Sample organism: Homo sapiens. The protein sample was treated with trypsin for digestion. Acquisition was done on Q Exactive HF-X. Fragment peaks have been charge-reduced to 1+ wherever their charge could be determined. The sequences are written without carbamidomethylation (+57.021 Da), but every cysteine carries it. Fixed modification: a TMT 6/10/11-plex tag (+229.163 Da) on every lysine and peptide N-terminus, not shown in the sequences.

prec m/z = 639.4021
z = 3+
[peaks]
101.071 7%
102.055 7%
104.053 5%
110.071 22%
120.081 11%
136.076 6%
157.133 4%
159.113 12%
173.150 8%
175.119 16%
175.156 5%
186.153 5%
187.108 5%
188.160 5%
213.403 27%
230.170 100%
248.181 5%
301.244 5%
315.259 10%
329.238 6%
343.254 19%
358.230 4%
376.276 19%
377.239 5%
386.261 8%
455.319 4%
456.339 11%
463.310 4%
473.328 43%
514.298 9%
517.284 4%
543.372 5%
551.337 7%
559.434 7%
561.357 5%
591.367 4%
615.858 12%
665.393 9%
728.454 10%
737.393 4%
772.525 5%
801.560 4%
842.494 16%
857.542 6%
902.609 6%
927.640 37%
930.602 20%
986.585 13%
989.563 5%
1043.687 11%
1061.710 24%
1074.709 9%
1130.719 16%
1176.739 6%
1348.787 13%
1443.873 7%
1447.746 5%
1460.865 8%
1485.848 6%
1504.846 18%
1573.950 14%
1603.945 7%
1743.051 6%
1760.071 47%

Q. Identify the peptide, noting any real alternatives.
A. IISGQNFPKPK (confidence 0.99)

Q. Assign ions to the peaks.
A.
376.276 y1
473.328 y2
927.640 y4
1074.709 y5
1460.865 y9
1573.950 y10
343.254 b1
456.339 b2
543.372 b3
728.454 b5
842.494 b6
989.563 b7
1443.873 b9
455.319 y2-H2O
315.259 a1
101.071 imm Q
120.081 imm F
230.170 cleaved tag

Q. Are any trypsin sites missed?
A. No missed sites.

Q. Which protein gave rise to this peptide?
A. Inactive phospholipase C-like protein 1 (PLCL1, Q15111), residues 727 to 737 (shared; other genes: 1).